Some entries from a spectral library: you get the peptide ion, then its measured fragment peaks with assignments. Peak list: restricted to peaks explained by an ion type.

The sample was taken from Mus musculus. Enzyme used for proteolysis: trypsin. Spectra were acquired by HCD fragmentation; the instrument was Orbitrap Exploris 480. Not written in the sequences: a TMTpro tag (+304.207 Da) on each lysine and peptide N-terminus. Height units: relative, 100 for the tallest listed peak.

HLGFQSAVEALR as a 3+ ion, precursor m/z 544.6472
101.072 11 imm(Q)
110.072 15 imm(H)
120.081 41 imm(F)
143.118 4 internal LG-CO
157.134 3 internal AL-CO
158.093 7 y1-NH3
159.077 4 internal SA
171.114 8 internal LG
175.120 29 y1
177.103 9 internal GF-CO
185.129 4 internal AL
201.088 4 internal EA
201.124 2 internal VE-CO
205.098 3 internal GF
221.641 26 b1++
229.119 5 internal VE
258.146 4 internal SAV
271.177 7 y2-NH3
276.135 3 internal FQ
278.183 9 b2++
288.204 4 y2
300.156 9 internal AVE
305.215 11 intact tag
306.694 45 b3++
342.215 6 y3-NH3
359.241 17 y3
371.193 3 internal AVEA
380.229 5 b4++
414.280 29 a1
442.275 100 b1
444.258 3 b5++
471.258 3 y4-NH3
478.769 4 b6-H2O++
488.285 17 y4
527.366 3 a2
555.360 11 b2
587.354 18 y5
612.382 19 b3
658.391 24 y6
731.457 9 a4
745.424 51 y7
759.451 8 b4
855.472 4 y8-H2O
856.456 13 y8-NH3
873.483 13 y8
1020.552 5 y9
1077.573 11 y10
1190.656 3 y11
ID confidence: very high, 99%

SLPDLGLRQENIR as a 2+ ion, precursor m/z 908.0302
175.120 37 y1
288.204 5 y2
305.215 12 intact tag
385.220 6 y3-NH3
392.248 38 b1
402.247 20 y3
477.337 11 a2
487.322 6 b2-H2O
505.333 28 b2
531.291 5 y4
541.312 5 y9-NH3++
549.825 89 y9++
655.865 11 y11++
659.350 15 y5
712.408 5 y12++
717.414 57 b4
764.430 7 b11++
820.973 4 b12++
830.503 5 b5
899.023 36 precursor-H2O++
899.516 100 precursor-NH3++
968.532 8 y8-NH3
1080.633 5 y9-H2O
1081.616 31 y9-NH3
1098.642 53 y9
1293.697 16 y11-NH3
1310.722 9 y11
1413.809 7 b10
1527.852 5 b11
ID confidence: very high, 99%